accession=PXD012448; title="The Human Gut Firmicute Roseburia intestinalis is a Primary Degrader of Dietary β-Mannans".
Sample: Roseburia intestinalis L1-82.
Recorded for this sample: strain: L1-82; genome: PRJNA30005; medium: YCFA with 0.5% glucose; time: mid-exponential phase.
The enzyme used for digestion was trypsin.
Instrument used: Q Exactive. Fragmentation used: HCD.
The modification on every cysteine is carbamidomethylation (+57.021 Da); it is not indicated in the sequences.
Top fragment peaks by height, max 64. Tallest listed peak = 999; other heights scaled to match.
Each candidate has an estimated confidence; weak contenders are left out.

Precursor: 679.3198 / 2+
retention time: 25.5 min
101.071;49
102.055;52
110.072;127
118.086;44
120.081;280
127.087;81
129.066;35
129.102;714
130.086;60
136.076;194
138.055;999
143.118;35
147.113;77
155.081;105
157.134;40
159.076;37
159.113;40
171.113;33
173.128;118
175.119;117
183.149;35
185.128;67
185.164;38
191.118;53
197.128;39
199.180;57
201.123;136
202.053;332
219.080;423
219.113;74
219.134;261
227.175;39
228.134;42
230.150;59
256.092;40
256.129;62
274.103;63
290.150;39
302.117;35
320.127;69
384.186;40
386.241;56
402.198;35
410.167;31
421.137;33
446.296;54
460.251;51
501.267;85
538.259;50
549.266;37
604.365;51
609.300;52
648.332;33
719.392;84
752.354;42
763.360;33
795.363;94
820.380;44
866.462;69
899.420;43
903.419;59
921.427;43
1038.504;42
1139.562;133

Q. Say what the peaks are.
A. 118.086 = y1; 219.134 = y2; 446.296 = y4; 604.365 = y6; 719.392 = y7; 866.462 = y8; 1038.504 = y10; 1139.562 = y11; 219.080 = b2; 320.127 = b3; 201.123 = y2-H2O; 155.081 = b2-CH4SO; 256.129 = b3-CH4SO; 302.117 = b3-H2O; 256.092 = int(TGD-H2O); 274.103 = int(TGD); 386.241 = int(GTKV); 402.198 = int(N(+0.98)GTK); 421.137 = int(M(+15.99)TGD); 120.081 = immonium F

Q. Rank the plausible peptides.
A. AM(+15.99)TGDFN(+0.98)GTKVTV
Probability: 99%

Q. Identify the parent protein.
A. Uridylate kinase (pyrH, C7GFX5), residues 219 to 231.

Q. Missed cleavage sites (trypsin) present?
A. Missed cleavages: 1; C-terminal to K10.

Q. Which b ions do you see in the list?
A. b2 and b3.